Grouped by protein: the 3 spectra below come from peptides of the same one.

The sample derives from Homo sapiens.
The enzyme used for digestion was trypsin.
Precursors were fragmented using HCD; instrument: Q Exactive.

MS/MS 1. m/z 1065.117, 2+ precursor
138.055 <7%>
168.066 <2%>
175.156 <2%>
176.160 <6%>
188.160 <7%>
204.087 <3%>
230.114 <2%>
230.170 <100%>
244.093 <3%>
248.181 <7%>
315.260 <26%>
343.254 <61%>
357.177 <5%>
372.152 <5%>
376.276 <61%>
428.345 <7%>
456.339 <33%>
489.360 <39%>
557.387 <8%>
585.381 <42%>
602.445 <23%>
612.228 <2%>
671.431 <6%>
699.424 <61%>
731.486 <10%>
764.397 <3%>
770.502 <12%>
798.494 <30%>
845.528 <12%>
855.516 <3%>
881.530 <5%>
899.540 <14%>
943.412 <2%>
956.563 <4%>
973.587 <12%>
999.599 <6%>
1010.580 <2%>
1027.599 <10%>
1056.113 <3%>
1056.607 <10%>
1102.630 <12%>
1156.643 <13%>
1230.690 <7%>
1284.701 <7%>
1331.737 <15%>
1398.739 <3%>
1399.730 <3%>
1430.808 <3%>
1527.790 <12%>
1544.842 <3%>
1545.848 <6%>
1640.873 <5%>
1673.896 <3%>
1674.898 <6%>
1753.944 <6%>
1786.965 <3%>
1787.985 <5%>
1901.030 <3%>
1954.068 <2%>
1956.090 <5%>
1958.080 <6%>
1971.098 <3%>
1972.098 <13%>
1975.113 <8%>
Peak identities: 230.114 [int TQ], 230.170 [tag ion], 244.093 [int EN], 315.260 [a1], 343.254 [b1], 357.177 [int LEN], 372.152 [int EQN], 376.276 [y1], 428.345 [a2], 456.339 [b2], 489.360 [y2], 557.387 [a3], 585.381 [b3], 602.445 [y3], 671.431 [a4], 699.424 [b4], 731.486 [y4], 770.502 [a5], 798.494 [b5], 845.528 [y5], 881.530 [b6-H2O], 899.540 [b6], 956.563 [y6-NH3], 973.587 [y6], 999.599 [a7], 1010.580 [b7-NH3], 1027.599 [b7], 1056.113 [parent-H2O 2+], 1056.607 [parent-NH3 2+], 1102.630 [y7], 1156.643 [b8], 1230.690 [y8], 1284.701 [b9], 1331.737 [y9], 1398.739 [b10], 1430.808 [y10], 1527.790 [b11], 1544.842 [y11], 1545.848 [y11 isotope], 1640.873 [b12], 1673.896 [y12], 1674.898 [y12 isotope], 1753.944 [b13], 1786.965 [y13]
Shortlist:
- [TMT6plex]-LLENVTQEQNELLK[TMT6plex] | secure

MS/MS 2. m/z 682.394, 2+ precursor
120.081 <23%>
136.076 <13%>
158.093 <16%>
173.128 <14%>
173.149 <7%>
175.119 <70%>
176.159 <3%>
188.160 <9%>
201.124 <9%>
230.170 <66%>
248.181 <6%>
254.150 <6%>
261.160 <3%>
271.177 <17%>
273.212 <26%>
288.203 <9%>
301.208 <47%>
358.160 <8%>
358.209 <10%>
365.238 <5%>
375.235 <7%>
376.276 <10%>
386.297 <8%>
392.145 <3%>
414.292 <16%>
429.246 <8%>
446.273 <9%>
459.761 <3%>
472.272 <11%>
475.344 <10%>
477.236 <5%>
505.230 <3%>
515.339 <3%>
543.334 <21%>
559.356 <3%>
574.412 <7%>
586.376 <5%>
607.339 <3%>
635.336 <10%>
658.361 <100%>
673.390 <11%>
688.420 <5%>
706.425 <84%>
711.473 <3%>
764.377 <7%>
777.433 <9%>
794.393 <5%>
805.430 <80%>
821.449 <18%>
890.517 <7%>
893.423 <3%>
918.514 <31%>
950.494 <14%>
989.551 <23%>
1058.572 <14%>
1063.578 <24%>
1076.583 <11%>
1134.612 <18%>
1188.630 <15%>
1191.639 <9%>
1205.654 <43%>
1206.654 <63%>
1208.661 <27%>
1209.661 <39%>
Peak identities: 120.081 [immonium F], 158.093 [y1-NH3], 173.128 [int SL-CO], 175.119 [y1], 201.124 [int SL], 230.170 [tag ion], 261.160 [int FL], 271.177 [y2-NH3], 273.212 [a1], 288.203 [y2], 301.208 [b1], 358.160 [int LED], 358.209 [y3-NH3], 375.235 [y3], 386.297 [a2], 392.145 [int EDF], 414.292 [b2], 429.246 [y4-NH3], 446.273 [y4], 505.230 [int LEDF], 515.339 [a3], 543.334 [b3], 559.356 [y5], 658.361 [b4], 673.390 [parent-H2O 2+], 688.420 [y6-H2O], 706.425 [y6], 777.433 [a5], 805.430 [b5], 821.449 [y7], 890.517 [a6], 918.514 [b6], 950.494 [y8], 989.551 [b7], 1058.572 [b8-H2O], 1063.578 [y9], 1076.583 [b8]
Shortlist:
- [TMT6plex]-ALEDFLASLR | secure

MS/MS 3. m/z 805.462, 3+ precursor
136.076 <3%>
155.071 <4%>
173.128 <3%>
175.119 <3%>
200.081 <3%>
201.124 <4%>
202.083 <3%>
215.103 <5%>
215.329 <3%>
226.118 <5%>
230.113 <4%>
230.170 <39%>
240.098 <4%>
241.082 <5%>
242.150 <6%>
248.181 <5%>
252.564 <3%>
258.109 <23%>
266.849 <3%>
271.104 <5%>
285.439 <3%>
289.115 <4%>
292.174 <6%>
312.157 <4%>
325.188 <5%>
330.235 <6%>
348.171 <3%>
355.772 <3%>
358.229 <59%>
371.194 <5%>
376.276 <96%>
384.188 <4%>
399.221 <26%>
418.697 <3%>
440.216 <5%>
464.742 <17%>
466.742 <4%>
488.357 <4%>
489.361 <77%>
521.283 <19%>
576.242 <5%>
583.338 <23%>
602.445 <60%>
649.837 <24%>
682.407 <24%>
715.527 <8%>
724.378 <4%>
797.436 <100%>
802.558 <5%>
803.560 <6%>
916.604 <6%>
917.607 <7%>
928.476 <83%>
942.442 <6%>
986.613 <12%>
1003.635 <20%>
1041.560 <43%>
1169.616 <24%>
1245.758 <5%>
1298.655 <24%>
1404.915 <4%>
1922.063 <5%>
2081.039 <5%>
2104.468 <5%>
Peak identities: 173.128 [int IS-CO], 201.124 [int IS], 202.083 [int SN], 215.103 [int VD], 226.118 [int PQ], 230.113 [int QE-CO], 230.170 [tag ion], 240.098 [int QE-H2O], 242.150 [int LQ], 258.109 [int QE], 271.104 [int SNS-H2O], 289.115 [int SNS], 325.188 [int PQV], 330.235 [a1], 358.229 [b1], 371.194 [int LQE], 376.276 [y1], 440.216 [int PQVD], 489.361 [y2], 583.338 [b3], 602.445 [y3], 682.407 [b4], 715.527 [y4], 797.436 [b5], 802.558 [y5], 916.604 [y6], 928.476 [b6], 986.613 [y7-NH3], 1003.635 [y7], 1041.560 [b7], 1169.616 [b8], 1245.758 [y9], 1298.655 [b9]
Shortlist:
- [TMT6plex]-QPQVDMLQEISNSLLIK[TMT6plex] | secure

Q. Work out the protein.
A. Nesprin-2 (SYNE2, Q8WXH0).